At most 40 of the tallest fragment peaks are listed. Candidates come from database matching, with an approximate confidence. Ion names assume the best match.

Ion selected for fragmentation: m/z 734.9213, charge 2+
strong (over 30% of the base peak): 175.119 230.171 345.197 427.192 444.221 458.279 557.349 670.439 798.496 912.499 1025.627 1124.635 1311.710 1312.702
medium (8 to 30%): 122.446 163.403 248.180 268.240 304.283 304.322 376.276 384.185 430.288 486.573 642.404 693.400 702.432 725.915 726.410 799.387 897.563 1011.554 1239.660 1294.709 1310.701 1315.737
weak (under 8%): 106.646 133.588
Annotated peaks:
- 175.119: y1 +R
- 444.221: y4 +PGD
- 912.499: y8
- 1011.554: y9 +V
- 1124.635: y10 +L
- 345.197: b1 +(tmt)-D
- 458.279: b2 +L
- 557.349: b3 +V
- 670.439: b4 +L
- 798.496: b5 +Q
- 897.563: b6 +V
- 1025.627: b7 +Q
- 1294.709: b10 +PGD
- 427.192: y4-NH3
- 430.288: a2
- 725.915: parent-H2O++
- 726.410: parent-NH3++
- 230.171: whole tag
Best candidate: (tmt)-DLVLQVQPGDR [0.99]
PTMs: a TMT 6/10/11-plex tag on the N-terminus
Monoisotopic mass: 1467.8248 Da
Mass error: +2.2 ppm
Intensity explained: 70%
Bond coverage: 8 of 10
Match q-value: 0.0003
From protein: FRAS1 related extracellular matrix 2 (Frem2, D3ZG74)
Neutral mass: 1467.828 Da
Order not fixed by the main ion series: P8-D10

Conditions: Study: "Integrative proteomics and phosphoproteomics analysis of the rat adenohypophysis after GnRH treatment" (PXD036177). The sample derives from Rattus norvegicus. For digestion, trypsin was used. The fragmentation method was HCD, and the measurements were made on Q Exactive HF.